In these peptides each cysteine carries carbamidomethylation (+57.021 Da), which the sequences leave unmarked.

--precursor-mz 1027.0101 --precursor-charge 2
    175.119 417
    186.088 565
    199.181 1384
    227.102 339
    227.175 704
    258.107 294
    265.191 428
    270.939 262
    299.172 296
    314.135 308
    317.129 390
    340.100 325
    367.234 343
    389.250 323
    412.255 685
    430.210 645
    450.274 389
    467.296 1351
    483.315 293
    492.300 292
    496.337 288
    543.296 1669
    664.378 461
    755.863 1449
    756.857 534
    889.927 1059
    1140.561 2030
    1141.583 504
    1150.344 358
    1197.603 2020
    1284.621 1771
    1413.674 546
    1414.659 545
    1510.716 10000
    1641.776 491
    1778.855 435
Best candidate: LIANMPESGPSYEFQLTR
Estimated confidence: almost certain, 99%
Precursor error: +3.4 ppm
Explained intensity: 70%
Species: Mus musculus
Precursor neutral mass: 2052.006 Da
Residues the ladder does not order: A3-N4, S8-G9, P10-E13, F14-Q15, L16-T17
Peak labels:
175.119	y1
186.088	int AN
199.181	a2
227.102	int PE
227.175	b2
299.172	int IAN
314.135	int PES
317.129	int ANM
389.250	y3
412.255	b4
430.210	int IANM
543.296	b5
664.378	y5
755.863	y13++
1140.561	y9
1284.621	y11
1413.674	y12
1510.716	y13

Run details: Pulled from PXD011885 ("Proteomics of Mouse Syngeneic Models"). The sample was sourced from Mus musculus. Sample conditions: strain: EMT6; tumor type: breast cancer; extract: membrane-enriched fraction. The sample was digested using trypsin. Precursors were fragmented using HCD; instrument: Q Exactive.